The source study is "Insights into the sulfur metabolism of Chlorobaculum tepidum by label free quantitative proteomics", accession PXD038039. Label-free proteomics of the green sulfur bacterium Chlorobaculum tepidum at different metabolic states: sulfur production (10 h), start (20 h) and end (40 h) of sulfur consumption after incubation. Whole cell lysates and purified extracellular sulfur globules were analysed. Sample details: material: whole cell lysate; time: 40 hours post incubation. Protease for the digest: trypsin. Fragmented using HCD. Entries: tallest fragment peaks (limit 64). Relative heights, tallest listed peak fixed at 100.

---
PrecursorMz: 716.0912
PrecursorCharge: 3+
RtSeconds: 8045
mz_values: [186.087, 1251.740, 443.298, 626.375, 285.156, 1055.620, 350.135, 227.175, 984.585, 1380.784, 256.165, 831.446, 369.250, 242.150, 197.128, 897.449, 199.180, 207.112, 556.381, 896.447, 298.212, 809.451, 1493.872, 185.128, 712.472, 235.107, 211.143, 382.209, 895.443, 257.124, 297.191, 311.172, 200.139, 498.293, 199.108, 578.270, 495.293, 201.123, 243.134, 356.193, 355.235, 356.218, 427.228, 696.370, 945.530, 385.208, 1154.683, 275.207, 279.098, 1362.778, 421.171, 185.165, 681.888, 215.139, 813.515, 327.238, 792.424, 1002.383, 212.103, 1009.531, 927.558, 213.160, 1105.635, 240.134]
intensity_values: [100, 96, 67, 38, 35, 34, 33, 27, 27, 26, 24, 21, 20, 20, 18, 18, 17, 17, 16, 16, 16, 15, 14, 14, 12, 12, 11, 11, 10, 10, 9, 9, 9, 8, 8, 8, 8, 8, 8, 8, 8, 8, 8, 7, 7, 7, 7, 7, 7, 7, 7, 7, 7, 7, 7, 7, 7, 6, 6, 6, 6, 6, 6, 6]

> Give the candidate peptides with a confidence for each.
GQVAAIIIEPVAGNTGVIPAKK (secure, 99%)

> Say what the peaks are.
[(275.21, "y2"), (443.30, "y4"), (556.38, "y5"), (712.47, "y7"), (813.52, "y8"), (927.56, "y9"), (984.59, "y10"), (1055.62, "y11"), (1154.68, "y12"), (1251.74, "y13"), (626.38, "y13^2"), (1380.78, "y14"), (1493.87, "y15"), (186.09, "b2"), (285.16, "b3"), (356.19, "b4"), (427.23, "b5"), (1362.78, "y14-18"), (681.89, "y14-18^2"), (185.13, "internal-AI"), (185.17, "internal-VI-28"), (197.13, "internal-PV"), (199.18, "internal-II-28"), (200.14, "internal-AK"), (211.14, "internal-IP"), (213.16, "internal-VI"), (215.14, "internal-IE-28"), (227.18, "internal-II"), (242.15, "internal-VAA"), (243.13, "internal-IE"), (256.17, "internal-AAI"), (297.19, "internal-PAK"), (298.21, "internal-AII"), (355.24, "internal-VAAI"), (356.22, "internal-IIE"), (369.25, "internal-AAII")]

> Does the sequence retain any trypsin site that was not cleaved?
It contains 1, located after K21.

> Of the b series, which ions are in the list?
b2, b3, b4 and b5.

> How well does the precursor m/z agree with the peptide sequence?
The error is -0.2 ppm relative to the theoretical m/z of 716.0913.

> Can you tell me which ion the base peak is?
You are looking at b2 at m/z 186.087, which corresponds to the first 2 residues (GQ), charge 1+.